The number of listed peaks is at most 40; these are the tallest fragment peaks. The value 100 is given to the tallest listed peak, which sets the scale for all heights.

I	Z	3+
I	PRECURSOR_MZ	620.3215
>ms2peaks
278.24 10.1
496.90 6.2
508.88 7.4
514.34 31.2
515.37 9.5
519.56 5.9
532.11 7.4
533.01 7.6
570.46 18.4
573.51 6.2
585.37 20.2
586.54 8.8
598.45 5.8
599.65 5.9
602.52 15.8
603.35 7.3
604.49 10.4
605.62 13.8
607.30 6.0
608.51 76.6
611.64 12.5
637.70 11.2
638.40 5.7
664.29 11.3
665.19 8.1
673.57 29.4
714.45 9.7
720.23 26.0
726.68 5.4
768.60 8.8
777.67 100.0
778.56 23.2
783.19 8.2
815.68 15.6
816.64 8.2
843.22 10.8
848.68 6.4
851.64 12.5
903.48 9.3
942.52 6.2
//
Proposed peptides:
1. EAANTFVAVLEEAPLER [highly likely]
Chemical formula: C82H131N21O28 | Calculated mass: 1857.9472 Da | Bond coverage: 6 of 16 | Order not shown by the fragments: E1-V9, P14-E16
Fragment ions: 514.34 [y(4)], 673.57 [b(13) 2+], 585.37 [y(5)], 637.70 [b(12) 2+], 843.22 [b(16) 2+], 604.49 [y(11)-H2O 2+], 714.45 [y(6)], 515.37 [y(4) isotope], 903.48 [b(9)], 586.54 [y(5) isotope], 508.88 [b(10) 2+], 573.51 [b(11) 2+]

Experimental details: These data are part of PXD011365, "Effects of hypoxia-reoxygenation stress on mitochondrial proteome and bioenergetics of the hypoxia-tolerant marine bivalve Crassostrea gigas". The sample was sourced from Magallana gigas. Experimental condition: material: gill mitochondria; extract: phosphoprotein-enriched mitochondrial proteins. Protease used: trypsin. Expect fragment mass errors of up to 0.5 m/z.